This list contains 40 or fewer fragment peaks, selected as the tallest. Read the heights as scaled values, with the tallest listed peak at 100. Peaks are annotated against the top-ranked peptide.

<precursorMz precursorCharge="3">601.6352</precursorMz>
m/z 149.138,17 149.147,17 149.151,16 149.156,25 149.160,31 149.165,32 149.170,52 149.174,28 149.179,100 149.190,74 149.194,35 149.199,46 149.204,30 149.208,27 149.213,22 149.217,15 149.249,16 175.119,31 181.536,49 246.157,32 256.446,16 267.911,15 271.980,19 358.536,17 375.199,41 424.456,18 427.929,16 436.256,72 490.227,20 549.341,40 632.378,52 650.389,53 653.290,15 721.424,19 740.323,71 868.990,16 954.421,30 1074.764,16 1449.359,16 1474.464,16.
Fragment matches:
y(1) +R	175.119
y(2) +A	246.157
y(3) +E	375.199
y(4) +D	490.227
y(5) +Y	653.290
y(6) +S	740.323
y(8) +DV	954.421
b(1) +[TMTpro]-M	436.256
b(2) +L	549.341
b(3) +T	650.389
b(4) +A	721.424
b(3)-H2O	632.378
Plausible peptides: {"[TMTpro]-MLTAQDVSYDEAR": "99%"}
Modifications: a TMTpro tag on the N-terminus; Molecular formula: C70[13C]7H124N18[15N]2O27S; Calculated monoisotopic mass: 1801.8841 Da; Mass error: -0.2 ppm; Matched intensity: 37%; Cleavages seen: 11 of 12; From protein: Spectrin beta chain (Sptbn2, Q68FG2); Residues: 1298-1310; Species: Mus musculus; Precursor neutral mass: 1801.884 Da

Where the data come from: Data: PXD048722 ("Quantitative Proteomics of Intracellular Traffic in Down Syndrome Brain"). Derived from Mus musculus. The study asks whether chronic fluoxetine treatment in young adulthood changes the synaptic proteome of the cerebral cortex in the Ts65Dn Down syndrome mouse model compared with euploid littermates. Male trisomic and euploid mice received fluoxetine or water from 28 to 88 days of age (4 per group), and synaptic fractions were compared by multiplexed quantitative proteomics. Sample conditions: strain: Ts65Dn x B6C3F1 offspring; material: cerebral cortex synaptic fraction; extract: Triton-insoluble synaptic fraction. The protein sample was treated with trypsin for digestion. Instrument | Orbitrap Fusion.